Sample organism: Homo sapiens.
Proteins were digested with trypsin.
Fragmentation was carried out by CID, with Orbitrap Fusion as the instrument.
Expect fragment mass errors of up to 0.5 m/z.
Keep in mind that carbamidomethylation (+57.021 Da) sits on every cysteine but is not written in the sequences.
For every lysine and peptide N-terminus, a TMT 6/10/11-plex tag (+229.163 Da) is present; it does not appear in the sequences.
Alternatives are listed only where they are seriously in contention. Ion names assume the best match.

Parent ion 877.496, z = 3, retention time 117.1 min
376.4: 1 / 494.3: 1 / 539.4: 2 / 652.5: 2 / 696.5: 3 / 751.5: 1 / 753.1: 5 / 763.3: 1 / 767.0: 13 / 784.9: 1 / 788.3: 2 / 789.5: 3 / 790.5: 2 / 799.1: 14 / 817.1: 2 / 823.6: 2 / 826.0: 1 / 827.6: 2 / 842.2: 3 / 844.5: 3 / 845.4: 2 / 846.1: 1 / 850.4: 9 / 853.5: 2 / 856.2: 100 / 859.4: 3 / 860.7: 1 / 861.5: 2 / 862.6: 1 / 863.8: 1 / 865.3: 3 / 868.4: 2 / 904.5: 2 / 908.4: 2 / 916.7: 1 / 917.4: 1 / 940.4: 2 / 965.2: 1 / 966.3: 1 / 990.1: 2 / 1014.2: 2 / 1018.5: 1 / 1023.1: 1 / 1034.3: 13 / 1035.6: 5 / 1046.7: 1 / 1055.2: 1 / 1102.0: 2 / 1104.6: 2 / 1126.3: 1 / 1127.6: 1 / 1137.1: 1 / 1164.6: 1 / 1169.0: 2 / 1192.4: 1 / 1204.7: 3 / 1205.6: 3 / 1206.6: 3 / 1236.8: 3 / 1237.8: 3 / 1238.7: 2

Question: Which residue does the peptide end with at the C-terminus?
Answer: The residue is lysine (K).

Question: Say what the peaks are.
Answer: y7 (1034.3), y8++ +K (696.5), y9++ +L (753.1), b9++ (799.1)

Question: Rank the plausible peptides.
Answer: EYM(ox)ESLQLKPGEVIYK
Probability correct: 99%